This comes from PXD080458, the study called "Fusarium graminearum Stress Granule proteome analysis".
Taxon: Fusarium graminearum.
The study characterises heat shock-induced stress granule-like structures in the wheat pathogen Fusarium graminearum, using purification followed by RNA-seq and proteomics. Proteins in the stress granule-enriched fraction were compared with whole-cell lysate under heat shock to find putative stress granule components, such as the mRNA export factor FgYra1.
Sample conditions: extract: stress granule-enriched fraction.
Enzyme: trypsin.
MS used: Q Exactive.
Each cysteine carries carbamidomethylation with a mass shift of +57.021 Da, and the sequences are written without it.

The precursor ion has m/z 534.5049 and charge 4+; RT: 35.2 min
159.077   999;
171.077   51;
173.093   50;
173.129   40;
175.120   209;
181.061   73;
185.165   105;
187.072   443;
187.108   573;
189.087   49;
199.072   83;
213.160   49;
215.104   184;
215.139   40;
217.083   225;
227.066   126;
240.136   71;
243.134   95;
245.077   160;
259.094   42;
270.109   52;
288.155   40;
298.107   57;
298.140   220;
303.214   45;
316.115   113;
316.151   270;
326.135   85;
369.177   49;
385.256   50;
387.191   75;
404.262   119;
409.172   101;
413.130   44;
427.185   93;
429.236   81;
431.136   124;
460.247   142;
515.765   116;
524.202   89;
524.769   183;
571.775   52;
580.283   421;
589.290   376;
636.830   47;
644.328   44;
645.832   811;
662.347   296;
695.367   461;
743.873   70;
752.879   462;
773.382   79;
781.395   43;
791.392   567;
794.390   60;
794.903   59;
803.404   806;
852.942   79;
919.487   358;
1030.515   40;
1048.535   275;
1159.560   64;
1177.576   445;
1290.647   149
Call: DAEDVTDVIEEKEEETKR
Confidence: high
Elemental formula: C87H143N23O39
Calculated mass: 2133.9914 Da
Precursor error: -0.4 ppm
Explained intensity: 90%
Bonds covered: 15 of 17
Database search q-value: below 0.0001
Protein's organism: Gibberella zeae
Neutral mass: 2133.990 Da
Stretches of unproven order: D1-A2
Marked peaks:
159.077   999 [a_2];
171.077   51 [unassigned];
173.093   50 [unassigned];
173.129   40 [unassigned];
175.120   209 [y_1];
181.061   73 [unassigned];
185.165   105 [internal VI-CO];
187.072   443 [b_2];
187.108   573 [internal DV-CO];
189.087   49 [internal TD-CO];
199.072   83 [internal TD-H2O];
213.160   49 [internal VI];
215.104   184 [internal DV];
215.139   40 [internal IE-CO];
217.083   225 [internal TD];
227.066   126 [internal ED-H2O];
240.136   71 [unassigned];
243.134   95 [internal IE];
245.077   160 [internal ED];
259.094   42 [internal EE];
270.109   52 [unassigned];
288.155   40 [unassigned];
298.107   57 [b_3-H2O];
298.140   220 [internal DVT-H2O];
303.214   45 [y_2];
316.115   113 [b_3];
316.151   270 [internal DVT];
326.135   85 [unassigned];
369.177   49 [unassigned];
385.256   50 [unassigned];
387.191   75 [y_6-H2O^2];
404.262   119 [y_3];
409.172   101 [unassigned];
413.130   44 [b_4-H2O];
427.185   93 [unassigned];
429.236   81 [internal TDVI];
431.136   124 [unassigned];
460.247   142 [y_7^2];
515.765   116 [y_8-H2O^2];
524.202   89 [unassigned];
524.769   183 [y_8^2];
571.775   52 [unassigned];
580.283   421 [y_9-H2O^2];
589.290   376 [y_9^2];
636.830   47 [y_10-H2O^2];
644.328   44 [unassigned];
645.832   811 [y_10^2];
662.347   296 [y_5];
695.367   461 [y_11^2];
743.873   70 [y_12-H2O^2];
752.879   462 [y_12^2];
773.382   79 [y_6-H2O];
781.395   43 [unassigned];
791.392   567 [y_6];
794.390   60 [unassigned];
794.903   59 [unassigned];
803.404   806 [y_13^2];
852.942   79 [y_14^2];
919.487   358 [y_7];
1030.515   40 [y_8-H2O];
1048.535   275 [y_8];
1159.560   64 [y_9-H2O];
1177.576   445 [y_9];
1290.647   149 [y_10]